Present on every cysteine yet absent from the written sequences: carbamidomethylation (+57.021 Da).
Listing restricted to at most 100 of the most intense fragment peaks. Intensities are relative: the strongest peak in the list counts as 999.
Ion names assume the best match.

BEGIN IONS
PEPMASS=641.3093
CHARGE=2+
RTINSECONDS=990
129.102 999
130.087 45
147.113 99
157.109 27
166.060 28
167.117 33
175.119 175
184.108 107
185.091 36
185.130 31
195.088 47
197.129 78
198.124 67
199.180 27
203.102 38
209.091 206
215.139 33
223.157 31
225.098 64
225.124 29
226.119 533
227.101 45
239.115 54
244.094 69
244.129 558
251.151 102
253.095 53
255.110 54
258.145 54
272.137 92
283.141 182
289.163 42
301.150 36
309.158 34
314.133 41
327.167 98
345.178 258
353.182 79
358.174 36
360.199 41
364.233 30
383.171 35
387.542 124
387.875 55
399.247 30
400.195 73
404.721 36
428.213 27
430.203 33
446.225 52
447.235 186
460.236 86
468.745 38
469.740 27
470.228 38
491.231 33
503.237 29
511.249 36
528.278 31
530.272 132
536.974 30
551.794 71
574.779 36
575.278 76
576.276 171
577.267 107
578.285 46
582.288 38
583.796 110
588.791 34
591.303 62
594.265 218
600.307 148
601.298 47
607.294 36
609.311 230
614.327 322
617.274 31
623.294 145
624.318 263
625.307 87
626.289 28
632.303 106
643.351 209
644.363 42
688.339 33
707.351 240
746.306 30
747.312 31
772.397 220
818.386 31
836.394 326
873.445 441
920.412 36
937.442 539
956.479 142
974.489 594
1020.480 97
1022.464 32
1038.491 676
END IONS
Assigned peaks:
- y1, 175.119
- y2, 289.163
- y3, 360.199
- y4, 447.235
- y5, 594.265
- y6, 707.351
- y7, 836.394
- y8, 937.442
- y9, 1038.491
- y10++, 583.796
- b2, 244.129
- b3, 345.178
- b4, 446.225
- y1-H2O, 157.109
- y2-NH3, 272.137
- y4-NH3, 430.203
- y5-CH4SO, 530.272
- y6-CH4SO, 643.351
- y7-CH4SO, 772.397
- y7-H2O, 818.386
- y8-CH4SO, 873.445
- y8-NH3, 920.412
- y9-CH4SO, 974.489
- y9-H2O, 1020.480
- y10-CH4SO++, 551.794
- b2-H2O, 226.119
- b2-NH3, 227.101
- b3-H2O, 327.167
- b4-H2O, 428.213
- parent-CH4SO++, 609.311
- parent-H2O++, 632.303
Top candidate: DKTTELM[Oxidation]SANR
Confidence in the match: 99%
Mass error: +0.8 ppm
Intensity explained: 54%
Bonds covered: 10 of 10
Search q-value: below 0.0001
Protein: Antithrombin-III (serpinc1, A0A8P4GC31)
Protein positions: 155-165
Observed mass: 1280.604 Da
Stretches of unproven order: none

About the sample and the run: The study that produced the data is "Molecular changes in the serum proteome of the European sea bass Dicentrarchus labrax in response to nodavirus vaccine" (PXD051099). The sample was prepared from Dicentrarchus labrax. Digested with trypsin. The data come from Orbitrap Exploris 480.